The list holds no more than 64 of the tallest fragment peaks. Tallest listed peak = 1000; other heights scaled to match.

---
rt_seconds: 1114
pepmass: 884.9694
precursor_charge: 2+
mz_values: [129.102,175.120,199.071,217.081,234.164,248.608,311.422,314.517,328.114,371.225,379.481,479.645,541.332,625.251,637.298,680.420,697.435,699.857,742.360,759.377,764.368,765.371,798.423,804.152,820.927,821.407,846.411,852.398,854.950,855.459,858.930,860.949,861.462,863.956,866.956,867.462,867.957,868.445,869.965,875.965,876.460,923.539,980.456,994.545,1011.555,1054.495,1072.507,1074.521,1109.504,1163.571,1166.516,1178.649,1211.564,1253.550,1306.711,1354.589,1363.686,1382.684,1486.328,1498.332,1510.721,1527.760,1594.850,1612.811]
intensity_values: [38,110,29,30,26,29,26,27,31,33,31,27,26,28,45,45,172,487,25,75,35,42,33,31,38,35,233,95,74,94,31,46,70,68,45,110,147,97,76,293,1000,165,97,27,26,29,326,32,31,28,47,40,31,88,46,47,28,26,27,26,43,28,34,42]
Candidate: KLEGIRPESPAQGSGSR (confident)
Mods: none; Monoisotopic mass: 1767.9228 Da; Precursor neutral mass: 1767.924 Da
Assigned peaks: 175.120 is y1, 371.225 is b3, 541.332 is b5, 680.420 is b6-NH3, 697.435 is b6, 699.857 is y14 2+, 742.360 is y8-NH3, 759.377 is y8, 764.368 is y15 2+, 820.927 is y16 2+, 846.411 is y9, 875.965 is parent-H2O 2+, 876.460 is parent-NH3 2+, 923.539 is b8, 1054.495 is y11-H2O, 1072.507 is y11, 1178.649 is b11, 1211.564 is y12-NH3, 1306.711 is b12, 1510.721 is y15-NH3, 1527.760 is y15, 1594.850 is b16
Apparently also in the isolation window: DTEATSGEGASQSNNFR/2 at m/z 885.88, with 217.081 is b2, 765.371 is y6, 852.398 is y7, 980.456 is y9, 1109.504 is y10, 1166.516 is y11, 1253.550 is y12

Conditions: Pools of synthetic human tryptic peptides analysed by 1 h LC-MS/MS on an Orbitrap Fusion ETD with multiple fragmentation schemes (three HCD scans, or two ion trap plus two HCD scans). Conditions of this sample: run type: standard. Peptide fragmentation: HCD. No biological sample was used; the peptides were synthesised.